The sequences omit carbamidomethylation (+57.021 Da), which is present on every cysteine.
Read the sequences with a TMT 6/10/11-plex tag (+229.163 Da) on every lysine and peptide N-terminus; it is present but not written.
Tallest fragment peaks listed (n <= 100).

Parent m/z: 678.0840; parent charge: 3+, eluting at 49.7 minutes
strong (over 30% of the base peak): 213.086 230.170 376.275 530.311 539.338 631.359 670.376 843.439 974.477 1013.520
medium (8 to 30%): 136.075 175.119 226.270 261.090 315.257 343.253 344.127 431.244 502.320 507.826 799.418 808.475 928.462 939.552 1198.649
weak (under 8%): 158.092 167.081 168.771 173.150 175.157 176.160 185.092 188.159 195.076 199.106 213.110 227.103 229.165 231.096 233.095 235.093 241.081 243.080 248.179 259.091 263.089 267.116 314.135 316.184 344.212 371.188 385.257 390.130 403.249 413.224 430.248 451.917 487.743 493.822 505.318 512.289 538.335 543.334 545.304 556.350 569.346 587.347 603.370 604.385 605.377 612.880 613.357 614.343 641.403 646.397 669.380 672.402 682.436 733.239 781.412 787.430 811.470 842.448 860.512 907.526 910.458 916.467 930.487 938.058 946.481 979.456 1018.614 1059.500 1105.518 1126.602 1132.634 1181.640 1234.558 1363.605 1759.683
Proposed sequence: EALKNPIGFVEK, probability 0.90
Formula: C86[13C]12H161N18[15N]3O24
Error: -1.7 ppm
Cleavages seen: 9 of 11
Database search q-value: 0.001
Species: Homo sapiens
Ion assignments: intact tag = 230.170; y1 = 376.275; b2 = 430.248; y2 = 505.318; b5^2+ = 507.826; b3 = 543.334; b6^2+ = 556.350; y3 = 604.385; b7^2+ = 612.880; b8^2+ = 641.403; precursor-17^3+ = 672.402; y5 = 808.475; y7 = 1018.614

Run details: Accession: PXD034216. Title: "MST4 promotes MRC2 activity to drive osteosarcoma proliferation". Sample organism: Homo sapiens. Sample conditions: strain: SaOS-2; material: osteosarcoma cells; tmt mix: MST4 overexpression and empty vector control, three replicates each. The protein sample was treated with trypsin for digestion. How were the spectra acquired? On Orbitrap Fusion, using HCD.